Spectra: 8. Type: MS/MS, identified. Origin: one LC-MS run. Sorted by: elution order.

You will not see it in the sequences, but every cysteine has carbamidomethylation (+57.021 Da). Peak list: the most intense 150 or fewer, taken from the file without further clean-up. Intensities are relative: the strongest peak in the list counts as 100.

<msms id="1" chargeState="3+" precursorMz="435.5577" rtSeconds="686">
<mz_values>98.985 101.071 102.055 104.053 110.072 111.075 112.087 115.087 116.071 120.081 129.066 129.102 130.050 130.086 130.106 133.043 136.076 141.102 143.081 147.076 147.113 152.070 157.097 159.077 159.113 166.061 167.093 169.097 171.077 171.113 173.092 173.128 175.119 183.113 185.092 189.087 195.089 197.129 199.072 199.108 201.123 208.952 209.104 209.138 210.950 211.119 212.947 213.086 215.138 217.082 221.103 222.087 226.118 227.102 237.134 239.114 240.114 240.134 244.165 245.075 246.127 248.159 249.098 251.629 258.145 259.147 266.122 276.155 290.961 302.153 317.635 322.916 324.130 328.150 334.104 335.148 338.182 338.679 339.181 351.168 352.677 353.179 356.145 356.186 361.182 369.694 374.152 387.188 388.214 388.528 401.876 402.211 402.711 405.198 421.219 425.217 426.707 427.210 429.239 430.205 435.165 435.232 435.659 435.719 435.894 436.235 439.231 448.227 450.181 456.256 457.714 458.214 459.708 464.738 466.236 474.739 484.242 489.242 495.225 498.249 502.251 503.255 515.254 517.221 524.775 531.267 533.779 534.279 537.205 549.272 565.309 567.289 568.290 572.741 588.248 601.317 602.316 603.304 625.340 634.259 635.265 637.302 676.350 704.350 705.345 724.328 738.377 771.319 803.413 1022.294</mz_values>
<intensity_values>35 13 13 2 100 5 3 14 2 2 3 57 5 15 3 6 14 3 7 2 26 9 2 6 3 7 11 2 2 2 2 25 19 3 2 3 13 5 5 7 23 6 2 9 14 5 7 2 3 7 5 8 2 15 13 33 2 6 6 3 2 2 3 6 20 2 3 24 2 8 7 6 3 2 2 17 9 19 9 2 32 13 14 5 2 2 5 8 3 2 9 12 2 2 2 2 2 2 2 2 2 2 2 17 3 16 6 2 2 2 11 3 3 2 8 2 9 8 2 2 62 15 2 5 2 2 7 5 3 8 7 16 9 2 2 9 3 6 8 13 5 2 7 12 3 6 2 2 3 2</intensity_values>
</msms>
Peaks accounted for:
y1 +K	147.113
y2 +E	276.155
y3 +E	405.198
y4 +P	502.251
y4++	251.629
y5 +V	601.317
y6 +H	738.377
y6++	369.694
y8++ +TQ	484.242
y9++ +V	533.779
y9+++	356.186
y10+++ +H	401.876
b2 +TH	239.114
b3 +V	338.182
b4 +T	439.231
b5 +Q	567.289
b6 +H	704.350
b6++	352.677
b7 +V	803.413
b7++	402.211
b9++ +PE	515.254
y1-H2O	129.102
y1-NH3	130.086
y2-H2O	258.145
y3-H2O	387.188
y6-NH3++	361.182
y9-H2O++	524.775
b2-H2O	221.103
b4-H2O	421.219
b5-H2O	549.272
a2	211.119
a6	676.350
internal VT-CO	173.128
internal VT-H2O	183.113
internal VP	197.129
internal PE-CO	199.108
internal VT	201.123
internal HV-CO	209.138
internal PE	227.102
internal HV	237.134
internal PEE	356.145
immonium Q	101.071
immonium E	102.055
immonium H	110.072
immonium H 13C	111.075
y1-H2O 13C	130.106
b2 13C	240.114
y2-H2O 13C	259.147
b6++ 13C	353.179
b7++ 13C	402.711
y4 13C	503.255
y9++ 13C	534.279
b5 13C	568.290
y5 13C	602.316
Ranked matches:
1) THVTQHVPEEK, very high
Matched intensity: 58%

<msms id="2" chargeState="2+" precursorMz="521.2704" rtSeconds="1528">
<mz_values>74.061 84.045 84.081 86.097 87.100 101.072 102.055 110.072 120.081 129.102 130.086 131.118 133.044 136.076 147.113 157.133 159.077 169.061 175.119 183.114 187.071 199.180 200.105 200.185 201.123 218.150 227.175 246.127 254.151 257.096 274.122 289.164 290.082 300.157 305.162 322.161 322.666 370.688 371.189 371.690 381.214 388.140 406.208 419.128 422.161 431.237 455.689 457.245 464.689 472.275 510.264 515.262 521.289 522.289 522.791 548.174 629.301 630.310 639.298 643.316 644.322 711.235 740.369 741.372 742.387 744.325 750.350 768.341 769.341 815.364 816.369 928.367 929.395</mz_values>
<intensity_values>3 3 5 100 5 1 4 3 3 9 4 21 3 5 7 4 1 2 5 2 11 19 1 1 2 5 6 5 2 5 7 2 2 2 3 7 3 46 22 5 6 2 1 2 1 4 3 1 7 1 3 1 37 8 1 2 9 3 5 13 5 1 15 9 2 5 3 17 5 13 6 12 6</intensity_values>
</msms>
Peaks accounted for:
y1 +R	175.119
y2 +N	289.164
y4 +PE	515.262
y6 +GG	629.301
y7 +D	744.325
y8 +A	815.364
b2 +IL	227.175
a2	199.180
internal LAD	300.157
immonium E-H2O	84.045
immonium L/I	86.097
immonium E	102.055
immonium L/I 13C	87.100
a2 13C	200.185
y6 13C	630.310
y8 13C	816.369
Ranked matches:
1) ILADGGPENR, very high
Matched intensity: 33%

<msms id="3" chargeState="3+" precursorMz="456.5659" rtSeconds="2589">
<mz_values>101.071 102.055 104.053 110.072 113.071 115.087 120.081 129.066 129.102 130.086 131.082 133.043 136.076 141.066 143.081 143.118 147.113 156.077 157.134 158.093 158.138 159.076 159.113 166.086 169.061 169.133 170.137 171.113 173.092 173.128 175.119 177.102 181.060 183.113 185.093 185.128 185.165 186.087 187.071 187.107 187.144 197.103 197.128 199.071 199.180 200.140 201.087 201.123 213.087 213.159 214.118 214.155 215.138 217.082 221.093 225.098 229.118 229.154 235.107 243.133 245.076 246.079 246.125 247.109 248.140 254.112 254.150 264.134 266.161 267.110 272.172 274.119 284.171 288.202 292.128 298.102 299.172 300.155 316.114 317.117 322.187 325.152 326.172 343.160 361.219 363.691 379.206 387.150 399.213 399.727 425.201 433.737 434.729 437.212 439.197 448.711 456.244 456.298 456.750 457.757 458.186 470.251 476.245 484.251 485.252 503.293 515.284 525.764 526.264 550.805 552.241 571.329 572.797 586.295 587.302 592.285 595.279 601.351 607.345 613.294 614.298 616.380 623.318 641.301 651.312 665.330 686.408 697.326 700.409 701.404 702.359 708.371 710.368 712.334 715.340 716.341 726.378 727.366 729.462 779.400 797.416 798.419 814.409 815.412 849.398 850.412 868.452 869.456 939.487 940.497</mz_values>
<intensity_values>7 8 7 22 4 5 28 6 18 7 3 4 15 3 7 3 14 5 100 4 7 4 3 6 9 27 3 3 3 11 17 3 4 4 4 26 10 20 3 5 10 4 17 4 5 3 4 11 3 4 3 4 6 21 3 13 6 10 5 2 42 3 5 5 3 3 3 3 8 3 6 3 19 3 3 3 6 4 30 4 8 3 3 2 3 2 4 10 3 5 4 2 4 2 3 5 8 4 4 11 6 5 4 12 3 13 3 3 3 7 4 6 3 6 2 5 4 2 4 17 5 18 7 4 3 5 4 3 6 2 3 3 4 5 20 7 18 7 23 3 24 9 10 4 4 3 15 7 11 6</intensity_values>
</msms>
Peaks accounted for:
y1 +K	147.113
y2 +H	284.171
y4 +AE	484.251
y5 +E	613.294
y6 +L	726.378
y6++	363.691
y7 +A	797.416
y7++	399.213
y8 +A	868.452
y8++	434.729
y9 +A	939.487
y9++	470.251
y11++ +DE	592.285
b2 +AL	185.128
b3 +D	300.155
y1-H2O	129.102
y1-NH3	130.086
y2-H2O	266.161
y5-H2O	595.279
y6-H2O	708.371
y7-H2O	779.400
y10-H2O++	525.764
a2	157.134
internal AAA	214.118
internal DEA-H2O	298.102
internal DEA	316.114
internal EAAA	343.160
internal DEAA	387.150
immonium E	102.055
immonium H	110.072
a2 13C	158.138
internal DEA 13C	317.117
y4 13C	485.252
y10-H2O++ 13C	526.264
y5 13C	614.298
y7 13C	798.419
y8 13C	869.456
y9 13C	940.497
Ranked matches:
1) ALDEAAALEAEHK, very high
Matched intensity: 38%

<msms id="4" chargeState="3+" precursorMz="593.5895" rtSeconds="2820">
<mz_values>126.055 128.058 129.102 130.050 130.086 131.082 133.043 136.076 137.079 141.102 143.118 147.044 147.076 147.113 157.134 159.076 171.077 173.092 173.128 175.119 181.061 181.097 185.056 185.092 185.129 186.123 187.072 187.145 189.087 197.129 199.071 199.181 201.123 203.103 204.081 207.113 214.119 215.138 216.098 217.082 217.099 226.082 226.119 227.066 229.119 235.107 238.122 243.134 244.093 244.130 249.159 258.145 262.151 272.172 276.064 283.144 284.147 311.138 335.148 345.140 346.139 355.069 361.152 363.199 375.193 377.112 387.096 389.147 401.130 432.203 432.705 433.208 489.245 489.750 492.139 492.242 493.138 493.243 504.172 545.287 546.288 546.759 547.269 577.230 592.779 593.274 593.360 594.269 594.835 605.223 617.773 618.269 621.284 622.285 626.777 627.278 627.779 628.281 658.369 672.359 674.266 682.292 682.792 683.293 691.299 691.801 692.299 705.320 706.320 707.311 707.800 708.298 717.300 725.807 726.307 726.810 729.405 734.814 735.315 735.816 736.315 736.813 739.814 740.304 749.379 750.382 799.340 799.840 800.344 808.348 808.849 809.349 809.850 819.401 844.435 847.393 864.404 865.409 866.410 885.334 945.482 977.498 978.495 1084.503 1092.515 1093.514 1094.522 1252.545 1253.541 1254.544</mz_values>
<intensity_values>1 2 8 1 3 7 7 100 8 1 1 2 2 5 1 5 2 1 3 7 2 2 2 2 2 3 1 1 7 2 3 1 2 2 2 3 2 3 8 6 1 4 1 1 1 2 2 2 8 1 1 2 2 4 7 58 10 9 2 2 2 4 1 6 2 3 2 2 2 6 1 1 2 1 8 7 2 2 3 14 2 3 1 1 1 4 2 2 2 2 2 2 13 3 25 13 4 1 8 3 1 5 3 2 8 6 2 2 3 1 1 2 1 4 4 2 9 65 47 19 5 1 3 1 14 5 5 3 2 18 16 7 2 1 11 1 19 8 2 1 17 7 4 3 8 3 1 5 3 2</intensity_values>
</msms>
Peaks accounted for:
y1 +R	175.119
y2 +S	262.151
y3 +T	363.199
y4 +E	492.242
y5 +E	621.284
y6 +K	749.379
y6++	375.193
y7 +D	864.404
y8 +I	977.498
y8++	489.245
y9 +D	1092.515
y9++	546.759
y10 +C	1252.545
y10++	626.777
y11++ +E	691.299
y12++ +S	734.814
y13++ +F	808.348
b2 +YF	311.138
y10-H2O++	617.773
y10-NH3++	618.269
y11-H2O++	682.292
y12-H2O++	725.807
y13-H2O++	799.340
a2	283.144
internal TS-H2O	171.077
internal TS	189.087
internal SE-H2O	199.071
internal DI-CO	201.123
internal FS-CO	207.113
internal SE	217.082
internal FS-H2O	217.099
internal DI	229.119
internal FS	235.107
internal DK	244.130
internal KE	258.145
internal CD	276.064
internal SEC	377.112
internal CDI	389.147
internal SECD	492.139
internal CDID	504.172
immonium C(cam)	133.043
immonium Y	136.076
immonium Y 13C	137.079
a2 13C	284.147
y8++ 13C	489.750
internal SECD 13C	493.138
y4 13C	493.243
y5 13C	622.285
y10++ 13C	627.278
y10++ 13C2	627.779
y10++ 13C3	628.281
y11-H2O++ 13C	682.792
y11-H2O++ 13C2	683.293
y11++ 13C	691.801
y11++ 13C2	692.299
y12-H2O++ 13C	726.307
y12-H2O++ 13C2	726.810
y12++ 13C	735.315
y12++ 13C2	735.816
y12++ 13C3	736.315
y6 13C	750.382
y13-H2O++ 13C	799.840
y13-H2O++ 13C2	800.344
y13++ 13C	808.849
y13++ 13C2	809.349
y13++ 13C3	809.850
y7 13C	865.409
y7 13C2	866.410
y8 13C	978.495
y9 13C	1093.514
y9 13C2	1094.522
y10 13C	1253.541
y10 13C2	1254.544
Ranked matches:
1) YFSECDIDKEETSR, very high
Matched intensity: 74%

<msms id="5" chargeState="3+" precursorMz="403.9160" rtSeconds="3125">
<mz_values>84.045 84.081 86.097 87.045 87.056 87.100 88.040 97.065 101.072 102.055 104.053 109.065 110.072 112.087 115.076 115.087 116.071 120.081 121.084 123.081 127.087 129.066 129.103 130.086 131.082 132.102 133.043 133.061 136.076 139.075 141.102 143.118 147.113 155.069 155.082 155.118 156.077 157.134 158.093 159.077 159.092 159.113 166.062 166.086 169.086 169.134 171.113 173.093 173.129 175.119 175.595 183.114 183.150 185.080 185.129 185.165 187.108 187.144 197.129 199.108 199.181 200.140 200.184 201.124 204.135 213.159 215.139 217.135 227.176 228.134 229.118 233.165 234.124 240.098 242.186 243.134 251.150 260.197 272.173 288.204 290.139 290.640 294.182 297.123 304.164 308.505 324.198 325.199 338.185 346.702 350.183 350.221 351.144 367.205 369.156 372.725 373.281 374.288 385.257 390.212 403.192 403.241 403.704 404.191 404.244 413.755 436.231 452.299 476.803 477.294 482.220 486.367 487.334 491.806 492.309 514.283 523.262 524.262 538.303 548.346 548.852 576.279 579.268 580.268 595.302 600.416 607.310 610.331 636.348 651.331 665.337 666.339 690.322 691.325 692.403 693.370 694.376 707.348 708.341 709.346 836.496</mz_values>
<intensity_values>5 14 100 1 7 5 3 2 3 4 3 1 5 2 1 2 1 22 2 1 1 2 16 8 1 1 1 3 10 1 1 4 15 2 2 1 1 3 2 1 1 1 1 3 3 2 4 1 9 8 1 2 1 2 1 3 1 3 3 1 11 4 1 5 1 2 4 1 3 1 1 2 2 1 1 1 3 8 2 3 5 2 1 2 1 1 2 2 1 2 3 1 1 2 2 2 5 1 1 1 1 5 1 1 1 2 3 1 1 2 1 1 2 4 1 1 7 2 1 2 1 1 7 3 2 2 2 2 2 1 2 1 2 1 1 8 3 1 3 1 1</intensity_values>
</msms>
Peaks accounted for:
y1 +K	147.113
y2 +L	260.197
y3 +L	373.281
y3++	187.144
y4 +I	486.367
y7++ +PEN	413.755
y8++ +R	491.806
y9++ +L	548.346
b2 +NL	228.134
b5 +RPE	610.331
y1-H2O	129.103
y1-NH3	130.086
y2-H2O	242.186
b3-NH3	367.205
b6-NH3	707.348
a1	87.056
a2	200.140
immonium E-H2O	84.045
immonium K-NH3	84.081
immonium L/I	86.097
immonium E	102.055
immonium R-NH3	112.087
immonium L/I 13C	87.100
y3 13C	374.288
y8++ 13C	492.309
y9++ 13C	548.852
Ranked matches:
1) NLRPENILLK, very high
Matched intensity: 43%

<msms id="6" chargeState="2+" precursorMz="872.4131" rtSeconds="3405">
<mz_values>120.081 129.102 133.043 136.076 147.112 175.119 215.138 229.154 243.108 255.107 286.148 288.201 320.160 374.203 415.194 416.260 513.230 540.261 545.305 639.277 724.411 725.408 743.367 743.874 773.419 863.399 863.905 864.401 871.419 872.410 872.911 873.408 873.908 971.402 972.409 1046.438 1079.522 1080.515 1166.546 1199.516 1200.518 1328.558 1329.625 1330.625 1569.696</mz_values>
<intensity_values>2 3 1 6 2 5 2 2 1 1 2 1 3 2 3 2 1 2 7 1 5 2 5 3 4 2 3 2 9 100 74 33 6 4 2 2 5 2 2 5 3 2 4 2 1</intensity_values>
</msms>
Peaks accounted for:
y1 +R	175.119
y3 +LQ	416.260
y4 +E	545.305
y6 +LD	773.419
y11	1329.625
y12++ +R	743.367
b3 +[Acetyl]-TDR	415.194
b8	971.402
b10 +LD	1199.516
b11 +E	1328.558
b13 +LQ	1569.696
y2-NH3	286.148
p-H2O++	863.399
p-NH3++	863.905
p++	872.410
y12++ 13C	743.874
p-NH3++ 13C	864.401
p++ 13C	872.911
p++ 13C2	873.408
p++ 13C3	873.908
b8 13C	972.409
b10 13C	1200.518
y11 13C	1330.625
Ranked matches:
1) [Acetyl]-TDRPSQEDLDELQR, high
Matched intensity: 83%

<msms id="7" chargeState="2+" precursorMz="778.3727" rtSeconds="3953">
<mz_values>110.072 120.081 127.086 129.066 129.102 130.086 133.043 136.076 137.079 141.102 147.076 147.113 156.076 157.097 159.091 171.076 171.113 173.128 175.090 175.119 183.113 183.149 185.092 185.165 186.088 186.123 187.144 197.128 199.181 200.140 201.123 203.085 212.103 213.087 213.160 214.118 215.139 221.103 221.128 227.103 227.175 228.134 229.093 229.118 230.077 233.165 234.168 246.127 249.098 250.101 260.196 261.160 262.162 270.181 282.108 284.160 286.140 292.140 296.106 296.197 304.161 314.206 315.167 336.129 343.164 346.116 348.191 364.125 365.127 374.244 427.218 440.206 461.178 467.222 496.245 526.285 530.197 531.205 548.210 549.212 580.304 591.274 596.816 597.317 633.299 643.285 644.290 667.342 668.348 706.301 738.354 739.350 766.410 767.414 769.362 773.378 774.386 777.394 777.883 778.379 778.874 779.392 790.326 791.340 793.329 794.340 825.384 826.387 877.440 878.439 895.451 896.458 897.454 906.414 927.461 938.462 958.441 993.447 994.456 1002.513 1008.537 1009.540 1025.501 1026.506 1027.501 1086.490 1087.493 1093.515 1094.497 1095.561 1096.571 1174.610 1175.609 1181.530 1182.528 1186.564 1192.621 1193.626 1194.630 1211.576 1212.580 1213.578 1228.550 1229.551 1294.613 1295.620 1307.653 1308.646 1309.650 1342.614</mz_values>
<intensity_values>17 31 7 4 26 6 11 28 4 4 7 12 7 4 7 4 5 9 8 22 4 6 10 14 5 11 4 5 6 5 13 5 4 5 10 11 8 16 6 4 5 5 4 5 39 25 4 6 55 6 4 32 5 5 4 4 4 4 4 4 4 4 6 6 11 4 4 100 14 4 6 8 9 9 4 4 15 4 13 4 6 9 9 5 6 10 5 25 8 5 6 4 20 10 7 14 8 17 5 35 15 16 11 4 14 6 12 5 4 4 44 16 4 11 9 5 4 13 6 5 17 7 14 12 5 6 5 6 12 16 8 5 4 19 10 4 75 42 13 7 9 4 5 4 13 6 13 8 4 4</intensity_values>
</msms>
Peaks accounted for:
y1 +R	175.119
y2 +E	304.161
y3 +Y	467.222
y4 +I	580.304
y5 +S	667.342
y6 +V	766.410
y7 +E	895.451
y8 +I	1008.537
y9 +S	1095.561
y10 +P	1192.621
y10++	596.816
y11 +D	1307.653
b2 +[Gln->pyro-Glu]-QH	249.098
b3 +D	364.125
b4 +P	461.178
b5 +S	548.210
y7-H2O	877.440
y10-H2O	1174.610
b3-H2O	346.116
b5-H2O	530.197
b6-H2O	643.285
a2	221.103
a3	336.129
p-H2O++	769.362
internal PS-CO	157.097
internal SI-CO	173.128
internal SI-H2O	183.113
internal PS	185.092
internal SI	201.123
internal DP	213.087
internal EV	229.118
internal PSIE	427.218
internal PSIEV	526.285
immonium H	110.072
immonium Y	136.076
immonium Y 13C	137.079
b2 13C	250.101
b3 13C	365.127
b5-H2O 13C	531.205
b5 13C	549.212
y10++ 13C	597.317
b6-H2O 13C	644.290
y5 13C	668.348
y6 13C	767.414
y7-H2O 13C	878.439
y7 13C	896.458
y7 13C2	897.454
y8 13C	1009.540
y9 13C	1096.571
y10-H2O 13C	1175.609
y10 13C	1193.626
y10 13C2	1194.630
y11 13C	1308.646
y11 13C2	1309.650
Ranked matches:
1) [Gln->pyro-Glu]-QHDPSIEVSIYER, very high
Matched intensity: 48%

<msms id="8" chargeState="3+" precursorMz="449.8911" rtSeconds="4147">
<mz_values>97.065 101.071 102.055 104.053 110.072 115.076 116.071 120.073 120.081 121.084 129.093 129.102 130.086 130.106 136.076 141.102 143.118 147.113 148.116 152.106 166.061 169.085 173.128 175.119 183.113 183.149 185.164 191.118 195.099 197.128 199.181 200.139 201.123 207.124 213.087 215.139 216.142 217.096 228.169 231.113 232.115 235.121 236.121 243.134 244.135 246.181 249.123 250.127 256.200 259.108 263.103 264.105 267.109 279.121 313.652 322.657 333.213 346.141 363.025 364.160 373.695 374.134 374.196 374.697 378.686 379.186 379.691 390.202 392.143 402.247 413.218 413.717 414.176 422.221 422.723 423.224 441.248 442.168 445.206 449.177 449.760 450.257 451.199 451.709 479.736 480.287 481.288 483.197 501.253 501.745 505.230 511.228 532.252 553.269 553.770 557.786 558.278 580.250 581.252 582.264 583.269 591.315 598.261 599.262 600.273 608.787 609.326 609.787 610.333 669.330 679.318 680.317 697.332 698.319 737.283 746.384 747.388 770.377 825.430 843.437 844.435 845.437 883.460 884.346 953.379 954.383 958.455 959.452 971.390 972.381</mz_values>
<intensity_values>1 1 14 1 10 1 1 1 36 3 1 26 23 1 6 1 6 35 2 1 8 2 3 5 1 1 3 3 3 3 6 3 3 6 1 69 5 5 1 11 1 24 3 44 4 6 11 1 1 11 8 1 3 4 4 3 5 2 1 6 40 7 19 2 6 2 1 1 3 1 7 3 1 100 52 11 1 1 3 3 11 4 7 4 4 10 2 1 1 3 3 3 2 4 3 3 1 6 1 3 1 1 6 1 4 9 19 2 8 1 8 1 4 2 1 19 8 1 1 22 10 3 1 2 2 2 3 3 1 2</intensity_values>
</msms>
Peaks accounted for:
y1 +K	147.113
y2 +V	246.181
y3 +S	333.213
y4 +F	480.287
y5 +E	609.326
y6 +H	746.384
y6++	373.695
y7 +P	843.437
y7++	422.221
y8 +D	958.455
y8++	479.736
y9++ +F	553.269
b2 +LE	243.134
b3 +F	390.202
b4 +D	505.230
y1-H2O	129.102
y1-NH3	130.086
y2-H2O	228.169
y5-H2O	591.315
y7-H2O	825.430
y7-H2O++	413.218
y10-H2O++	608.787
a2	215.139
internal PH-CO	207.124
internal DP	213.087
internal PH	235.121
internal FD	263.103
internal HE	267.109
internal PHE	364.160
internal EFD-H2O	374.134
internal EFD	392.143
internal HEF	414.176
internal PHEF	511.228
internal PHEFS	598.261
internal PHEFSV	697.332
immonium E	102.055
immonium H	110.072
immonium F	120.081
immonium F 13C	121.084
y1-H2O 13C	130.106
y1 13C	148.116
a2 13C	216.142
b2 13C	244.135
internal FD 13C	264.105
y6++ 13C	374.196
y6++ 13C2	374.697
y7-H2O++ 13C	413.717
y7++ 13C	422.723
y7++ 13C2	423.224
y4 13C	481.288
y9++ 13C	553.770
internal PHEFS 13C	599.262
y5 13C	610.333
y6 13C	747.388
y7 13C	844.435
y7 13C2	845.437
y8 13C	959.452
Ranked matches:
1) LEFDPHEFSVK, very high
Matched intensity: 77%

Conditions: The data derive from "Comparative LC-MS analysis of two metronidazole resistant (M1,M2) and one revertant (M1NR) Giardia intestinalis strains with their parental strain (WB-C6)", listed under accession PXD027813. Species of origin: Giardia lamblia ATCC 50803. The digest was prepared with trypsin. Acquisition: HCD on Q Exactive Plus.